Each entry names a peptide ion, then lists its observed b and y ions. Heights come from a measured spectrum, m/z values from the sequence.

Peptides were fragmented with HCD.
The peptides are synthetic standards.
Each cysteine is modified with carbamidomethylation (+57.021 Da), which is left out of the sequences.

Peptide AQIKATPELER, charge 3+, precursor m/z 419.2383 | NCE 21
175.119=6 "y1",200.103=46 "b2"
209.126=3 "y3^2",304.162=15 "y2"
307.187=10 "b6^2",322.174=100 "y5^2"
355.713=4 "b7^2",372.698=3 "y6^2"
417.246=44 "y3",420.235=3 "b8^2"
472.264=22 "y8^2",512.319=7 "b5"
528.806=92 "y9^2",546.288=25 "y4"
592.835=7 "y10^2",613.367=38 "b6"
643.341=47 "y5",744.389=8 "y6"
815.426=20 "y7",839.462=6 "b8"

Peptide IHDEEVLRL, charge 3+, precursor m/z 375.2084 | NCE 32
132.102=9 "y1",251.150=37 "b2"
288.203=66 "y2",366.177=26 "b3"
401.287=100 "y3",495.220=21 "b4"
500.355=26 "y4",624.262=15 "b5"
629.398=2 "y5"

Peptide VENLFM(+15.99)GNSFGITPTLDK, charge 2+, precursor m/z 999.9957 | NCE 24
262.140=23 "y2",343.161=34 "b3"
456.245=22 "b4",573.324=100 "y5"
603.314=13 "b5",674.372=98 "y6"
844.477=42 "y8",885.940=18 "y16^2"
921.413=16 "b8",1078.578=24 "y10"
1192.621=13 "y11",1249.642=76 "y12"
1325.620=16 "b12",1396.678=59 "y13"
1426.667=14 "b13",1543.746=48 "y14"

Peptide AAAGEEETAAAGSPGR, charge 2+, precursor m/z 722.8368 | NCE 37
143.081=55 "b2",175.119=16 "y1"
214.119=15 "b3",232.140=4 "y2"
271.140=12 "b4",329.193=50 "y3"
400.183=9 "b5",416.225=17 "y4"
473.247=68 "y5",529.225=4 "b6"
544.284=74 "y6",615.321=88 "y7"
658.268=2 "b7",686.358=83 "y8"
759.316=6 "b8",787.406=100 "y9"
830.353=2 "b9",916.448=71 "y10"
1045.491=68 "y11",1174.533=19 "y12"
1213.533=4 "b14",1231.555=35 "y13"
1302.592=15 "y14"

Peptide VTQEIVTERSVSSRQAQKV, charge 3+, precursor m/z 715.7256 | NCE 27
118.086=3 "y1",201.123=26 "b2"
246.181=10 "y2",329.182=5 "b3"
458.225=22 "b4",571.309=9 "b5"
572.304=4 "b10^2",623.355=6 "y11^2"
665.354=3 "b12^2",670.377=4 "b6"
687.876=5 "y12^2",738.400=33 "y13^2"
787.934=74 "y14^2",844.476=61 "y15^2"
850.950=14 "b15^2",886.469=4 "b16^2"
903.501=7 "y8",908.997=83 "y16^2"
950.498=27 "b17^2",973.027=100 "y17^2"
1014.545=8 "b18^2",1023.551=44 "y18^2"

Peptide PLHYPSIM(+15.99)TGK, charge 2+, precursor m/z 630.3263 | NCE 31
147.113=10 "y1",204.134=8 "y2"
211.144=6 "b2",305.182=9 "y3"
348.203=41 "b3",452.217=8 "y4"
511.266=20 "b4",525.258=50 "y9^2"
581.800=8 "y10^2",652.333=2 "y6"
749.386=100 "y7",808.435=3 "b7"
912.450=42 "y8",1049.508=17 "y9"

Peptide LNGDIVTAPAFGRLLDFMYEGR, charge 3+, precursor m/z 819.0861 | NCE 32
175.119=12 "y1",181.095=2 "y3^2"
228.134=11 "b2",232.140=18 "y2"
285.156=3 "b3",361.183=2 "y3"
400.183=12 "b4",513.267=3 "b5"
524.246=3 "y4",650.329=1 "y10^2"
655.287=2 "y5",678.840=2 "y11^2"
787.893=2 "y13^2",802.355=39 "y6"
836.419=53 "y14^2",871.938=30 "y15^2"
922.462=100 "y16^2",971.996=80 "y17^2"
1028.538=28 "y18^2",1086.051=8 "y19^2"
1114.562=22 "y20^2",1143.550=5 "y9"
1171.583=5 "y21^2"

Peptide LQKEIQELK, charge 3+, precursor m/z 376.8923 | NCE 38
147.113=100 "y1",242.150=34 "b2"
250.147=2 "b4^2",260.197=68 "y2"
306.689=1 "b5^2",370.245=2 "b3"
389.239=15 "y3",444.263=1 "y7^2"
499.287=34 "b4",517.298=13 "y4"
612.372=1 "b5",630.382=11 "y5"
759.425=12 "y6",869.473=1 "b7"
887.520=1 "y7"

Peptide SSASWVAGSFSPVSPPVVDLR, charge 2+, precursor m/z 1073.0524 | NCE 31
175.071=3 "b2",175.119=15 "y1"
246.108=5 "b3",288.203=91 "y2"
333.140=11 "b4",403.230=13 "y3"
502.298=10 "y4",519.220=13 "b5"
618.288=14 "b6",689.325=7 "b7"
698.420=6 "y6",746.347=6 "b8"
795.472=86 "y7",833.379=4 "b9"
882.504=36 "y8",1067.479=5 "b11"
1078.625=100 "y10",1165.658=63 "y11"
1312.726=31 "y12",1399.758=19 "y13"
1456.779=55 "y14",1527.817=57 "y15"
1626.885=15 "y16"